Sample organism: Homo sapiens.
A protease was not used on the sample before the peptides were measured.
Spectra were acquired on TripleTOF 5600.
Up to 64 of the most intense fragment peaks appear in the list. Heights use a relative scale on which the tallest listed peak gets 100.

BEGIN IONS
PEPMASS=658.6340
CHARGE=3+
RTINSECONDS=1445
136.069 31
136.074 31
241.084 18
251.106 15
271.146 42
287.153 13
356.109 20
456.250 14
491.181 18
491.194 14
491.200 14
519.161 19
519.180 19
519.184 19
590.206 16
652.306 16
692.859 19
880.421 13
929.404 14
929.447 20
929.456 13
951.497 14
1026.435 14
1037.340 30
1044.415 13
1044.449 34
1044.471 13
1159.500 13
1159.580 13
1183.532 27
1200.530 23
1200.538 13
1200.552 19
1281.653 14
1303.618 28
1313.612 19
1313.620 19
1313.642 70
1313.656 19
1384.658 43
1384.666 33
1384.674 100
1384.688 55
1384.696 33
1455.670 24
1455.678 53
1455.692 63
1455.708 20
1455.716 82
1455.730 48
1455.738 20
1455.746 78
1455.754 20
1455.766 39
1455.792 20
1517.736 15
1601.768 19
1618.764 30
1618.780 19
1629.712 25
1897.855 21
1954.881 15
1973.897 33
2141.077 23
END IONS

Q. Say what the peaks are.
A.
652.306 → y6
929.404 → y8 +NY
1044.449 → y9 +D
1200.538 → y10 +R
1313.620 → y11 +I
1384.658 → y12 +A
1455.692 → y13 +A
1618.764 → y14 +Y
241.084 → b2 +[Gln->pyro-Glu]-QE
356.109 → b3 +D
519.180 → b4 +Y
590.206 → b5 +A
1159.500 → b10
1026.435 → y9-H2O
1183.532 → y10-NH3
491.181 → a4
456.250 → internal AIRD
136.074 → imm. Y

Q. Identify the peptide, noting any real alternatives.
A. [Gln->pyro-Glu]-QEDYAAIRDNYFRSGEG
Posterior probability: 99%

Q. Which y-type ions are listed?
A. y6, y8, y9, y10, y11, y12, y13 and y14.

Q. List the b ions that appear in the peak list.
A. b2, b3, b4, b5 and b10.